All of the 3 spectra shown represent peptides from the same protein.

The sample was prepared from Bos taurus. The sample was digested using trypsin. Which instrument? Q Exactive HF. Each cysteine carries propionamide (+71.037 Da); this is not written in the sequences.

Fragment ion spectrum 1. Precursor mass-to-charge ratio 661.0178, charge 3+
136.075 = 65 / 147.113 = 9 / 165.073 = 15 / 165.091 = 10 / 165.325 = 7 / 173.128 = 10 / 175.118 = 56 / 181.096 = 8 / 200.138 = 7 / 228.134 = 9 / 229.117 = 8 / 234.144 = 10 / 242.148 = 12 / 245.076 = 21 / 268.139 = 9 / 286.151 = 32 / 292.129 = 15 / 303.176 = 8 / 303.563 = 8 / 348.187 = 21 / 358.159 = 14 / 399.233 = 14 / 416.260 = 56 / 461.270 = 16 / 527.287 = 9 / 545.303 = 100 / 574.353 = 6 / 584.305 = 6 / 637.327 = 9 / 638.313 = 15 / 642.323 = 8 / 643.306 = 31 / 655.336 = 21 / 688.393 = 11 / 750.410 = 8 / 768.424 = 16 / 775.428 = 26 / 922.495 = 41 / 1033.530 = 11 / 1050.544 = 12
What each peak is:
| m/z | ion |
|---|---|
| 136.08 | imm Y |
| 147.11 | y1 |
| 200.14 | a2 |
| 228.13 | b2 |
| 229.12 | int. VE |
| 234.14 | y2 |
| 292.13 | int. YQ |
| 348.19 | y3 |
| 461.27 | y4 |
| 574.35 | y5 |
| 584.31 | b5 |
| 637.33 | b6-H2O |
| 638.31 | b6-NH3 |
| 655.34 | b6 |
| 688.39 | y6 |
| 750.41 | b7-H2O |
| 768.42 | b7 |
| 775.43 | y7 |
| 922.50 | y8 |
| 1033.53 | y9-NH3 |
| 1050.54 | y9 |
Assignment: QVVEQALYQFSNLLNSK
Estimated probability: 99%
Runners-up: none found

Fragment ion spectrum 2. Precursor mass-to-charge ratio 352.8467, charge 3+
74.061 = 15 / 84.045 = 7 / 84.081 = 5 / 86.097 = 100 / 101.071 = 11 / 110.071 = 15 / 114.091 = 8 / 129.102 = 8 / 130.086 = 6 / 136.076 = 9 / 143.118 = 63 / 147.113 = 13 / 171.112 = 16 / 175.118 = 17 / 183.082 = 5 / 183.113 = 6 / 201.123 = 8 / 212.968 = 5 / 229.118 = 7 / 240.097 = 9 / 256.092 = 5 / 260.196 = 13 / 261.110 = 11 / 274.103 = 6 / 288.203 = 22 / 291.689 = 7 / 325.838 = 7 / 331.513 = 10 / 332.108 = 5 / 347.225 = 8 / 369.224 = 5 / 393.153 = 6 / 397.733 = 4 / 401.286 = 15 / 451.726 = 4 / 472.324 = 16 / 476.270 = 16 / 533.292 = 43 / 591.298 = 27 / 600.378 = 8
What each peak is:
| m/z | ion |
|---|---|
| 84.05 | imm Q-NH3 |
| 86.10 | imm L/I |
| 101.07 | imm Q |
| 110.07 | imm H |
| 175.12 | y1 |
| 256.09 | b3-CH4SO |
| 288.20 | y2 |
| 331.51 | parent-CH4SO 3+ |
| 369.22 | y6 2+ |
| 393.15 | b4-CH4SO |
| 397.73 | y7 2+ |
| 401.29 | y3 |
| 472.32 | y4 |
| 600.38 | y5 |
Assignment: M(+15.99)DGHQALLR
Estimated probability: 99%
Runners-up: none found

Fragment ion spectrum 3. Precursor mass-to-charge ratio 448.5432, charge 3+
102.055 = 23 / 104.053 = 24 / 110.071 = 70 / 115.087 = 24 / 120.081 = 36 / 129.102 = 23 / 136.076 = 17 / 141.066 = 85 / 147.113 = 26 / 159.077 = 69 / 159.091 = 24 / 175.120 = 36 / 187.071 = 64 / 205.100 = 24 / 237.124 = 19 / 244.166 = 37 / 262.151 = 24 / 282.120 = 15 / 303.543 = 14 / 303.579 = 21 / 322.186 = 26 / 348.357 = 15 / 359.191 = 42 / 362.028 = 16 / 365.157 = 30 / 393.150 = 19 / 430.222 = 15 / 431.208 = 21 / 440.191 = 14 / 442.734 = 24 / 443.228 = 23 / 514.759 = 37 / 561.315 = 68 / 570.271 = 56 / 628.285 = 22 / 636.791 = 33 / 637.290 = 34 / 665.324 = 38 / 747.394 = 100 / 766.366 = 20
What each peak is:
| m/z | ion |
|---|---|
| 102.06 | imm E |
| 110.07 | imm H |
| 159.08 | a2 |
| 159.09 | imm W |
| 175.12 | y1 |
| 187.07 | b2 |
| 262.15 | y2 |
| 282.12 | int. SGH |
| 430.22 | y3-H2O |
| 431.21 | y3-NH3 |
| 442.73 | y6 2+ |
| 514.76 | y8 2+ |
| 561.32 | y4 |
| 570.27 | y9-H2O 2+ |
| 628.29 | y10-NH3 2+ |
| 636.79 | y10 2+ |
| 637.29 | y10 2+ M+1 |
| 747.39 | y5 |
Assignment: ADESGHWLWSR
Estimated probability: 99%
Runners-up: none found

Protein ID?
Plexin-B2 (PLXNB2, G3X755).